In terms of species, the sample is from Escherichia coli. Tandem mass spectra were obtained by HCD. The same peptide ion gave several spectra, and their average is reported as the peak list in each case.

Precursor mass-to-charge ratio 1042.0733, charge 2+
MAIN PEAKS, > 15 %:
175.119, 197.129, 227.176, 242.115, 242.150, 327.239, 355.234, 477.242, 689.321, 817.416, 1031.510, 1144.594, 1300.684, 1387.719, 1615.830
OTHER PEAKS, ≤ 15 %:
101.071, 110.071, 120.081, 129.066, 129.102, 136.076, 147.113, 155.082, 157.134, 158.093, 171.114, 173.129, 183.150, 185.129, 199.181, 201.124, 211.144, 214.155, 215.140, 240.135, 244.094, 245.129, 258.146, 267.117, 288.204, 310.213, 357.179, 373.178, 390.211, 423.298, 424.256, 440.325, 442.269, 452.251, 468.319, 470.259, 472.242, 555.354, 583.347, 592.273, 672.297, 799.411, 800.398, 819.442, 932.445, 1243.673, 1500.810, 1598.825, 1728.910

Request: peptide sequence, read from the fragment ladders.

Precursor neutral mass is 2082.132 Da (m/z 1042.0733, charge state 2+).

Starting from water plus a proton (19.018), the y series reads from the C-terminus:
y1 175.119: +156.101 = R
y3 390.211: +215.092 = possibly N + T, or Q + S (order not shown)
y4 477.242: +87.031 = S
y5 592.273: +115.031 = D
y6 689.321: +97.048 = P
y7 817.416: +128.095 = K
y8 932.445: +115.029 = D
y9 1031.510: +99.065 = V
y10 1144.594: +113.084 = L/I
y11 1243.673: +99.079 = V
y12 1300.684: +57.011 = G
y13 1387.719: +87.035 = S
y14 1500.810: +113.091 = L/I
y15 1615.830: +115.020 = D
y16 1728.910: +113.080 = L/I
Difference between MH+ and the last y ion: 354.23 = a gap of unknown composition

b-ion ladder, read starting at the N-terminus, from a single proton (1.007):
b? 129.066: +128.059 = possibly Q, or A + G (order not shown)
b? 242.150: +113.084 = L/I
b? 355.234: +113.084 = L/I
b? 468.319: +113.085 = L/I
b? 583.347: +115.028 = D

Putting the steps together: <128.059>LLLDLSGVLVDKPDS<215.092>R. This is not a full sequence. L = Leu or Ile.

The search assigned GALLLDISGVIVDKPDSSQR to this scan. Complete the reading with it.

GA accounts for the 128.059 gap (calc. 128.059).
SQ accounts for the 215.092 gap (calc. 215.091).
Peptide mass: 2082.132 Da (calculated).

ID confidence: confident
Ion assignments: 175.119: y1; 390.211: y3; 477.242: y4; 592.273: y5; 689.321: y6; 817.416: y7; 932.445: y8; 1031.510: y9; 1144.594: y10; 1243.673: y11; 1300.684: y12; 1387.719: y13; 1500.810: y14; 1615.830: y15; 1728.910: y16; 129.066: b2; 242.150: b3; 355.234: b4; 468.319: b5; 583.347: b6; 158.093: y1-NH3; 373.178: y3-NH3; 672.297: y6-NH3; 799.411: y7-H2O; 800.398: y7-NH3; 101.071: a2; 214.155: a3; 327.239: a4; 440.325: a5; 555.354: a6; 157.134: int. AL-CO; 173.129: int. IS-CO; 185.129: int. AL; 199.181: int. LL-CO; 201.124: int. IS; 227.176: int. LL; 240.135: int. ISG-H2O; 258.146: int. ISG